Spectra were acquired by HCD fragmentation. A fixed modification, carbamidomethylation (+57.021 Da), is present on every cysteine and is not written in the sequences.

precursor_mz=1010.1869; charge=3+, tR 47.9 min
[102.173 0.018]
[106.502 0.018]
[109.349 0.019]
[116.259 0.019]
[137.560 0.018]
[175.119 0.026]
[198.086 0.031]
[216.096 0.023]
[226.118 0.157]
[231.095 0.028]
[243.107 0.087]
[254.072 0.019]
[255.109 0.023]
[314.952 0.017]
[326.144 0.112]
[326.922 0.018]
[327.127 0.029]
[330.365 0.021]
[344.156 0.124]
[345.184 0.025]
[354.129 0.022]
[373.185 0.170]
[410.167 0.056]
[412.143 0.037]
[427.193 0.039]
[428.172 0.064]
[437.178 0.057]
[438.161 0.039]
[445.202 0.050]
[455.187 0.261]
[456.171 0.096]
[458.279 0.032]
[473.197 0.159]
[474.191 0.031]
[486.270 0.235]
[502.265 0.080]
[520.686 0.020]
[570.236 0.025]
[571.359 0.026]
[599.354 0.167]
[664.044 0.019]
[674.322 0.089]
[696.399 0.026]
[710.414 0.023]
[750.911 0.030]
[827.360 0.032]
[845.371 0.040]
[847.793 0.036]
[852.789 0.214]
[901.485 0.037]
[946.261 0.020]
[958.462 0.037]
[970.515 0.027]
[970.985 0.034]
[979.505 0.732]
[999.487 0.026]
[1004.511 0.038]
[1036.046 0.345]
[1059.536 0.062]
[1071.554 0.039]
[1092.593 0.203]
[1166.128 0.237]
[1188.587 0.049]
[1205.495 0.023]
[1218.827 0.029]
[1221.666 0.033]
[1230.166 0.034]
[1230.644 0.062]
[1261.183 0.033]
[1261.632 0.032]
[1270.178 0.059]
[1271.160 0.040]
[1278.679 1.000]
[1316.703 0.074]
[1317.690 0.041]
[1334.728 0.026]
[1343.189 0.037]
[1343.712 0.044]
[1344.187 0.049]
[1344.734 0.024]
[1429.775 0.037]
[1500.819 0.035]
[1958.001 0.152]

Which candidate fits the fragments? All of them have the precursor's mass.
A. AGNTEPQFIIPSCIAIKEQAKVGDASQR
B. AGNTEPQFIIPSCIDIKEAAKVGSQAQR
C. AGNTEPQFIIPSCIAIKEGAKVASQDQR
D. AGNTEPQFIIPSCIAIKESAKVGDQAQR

AGNTEPQFIIPSCIAIKESAKVGDQAQR (D). Matches (b and y ions) = 21 for A, 18 for B, 21 for C and 24 for D.

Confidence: high, 99%
Assignments: 175.119 y1; 198.086 internal NT-18; 216.096 internal NT; 226.118 internal PQ; 231.095 internal TE; 243.107 b3; 326.144 b4-18; 327.127 b4-17; 344.156 b4; 373.185 internal PQF; 445.202 a5; 455.187 b5-18; 456.171 b5-17; 473.197 b5; 486.270 internal PQFI; 502.265 y4; 599.354 internal PQFII; 674.322 y6; 750.911 y14^2; 827.360 b8-18; 845.371 b8; 901.485 y8; 958.462 b9; 970.515 y18-18^2; 970.985 y18-17^2; 979.505 y18^2; 1004.511 prec-17^3; 1036.046 y19^2; 1059.536 y10; 1071.554 b10; 1092.593 y20^2; 1166.128 y21^2; 1188.587 y11; 1221.666 y22-17^2; 1230.166 y22^2; 1270.178 y23-17^2; 1278.679 y23^2; 1316.703 y12; 1343.189 y24^2; 1429.775 y13; 1500.819 y14; 1958.001 y18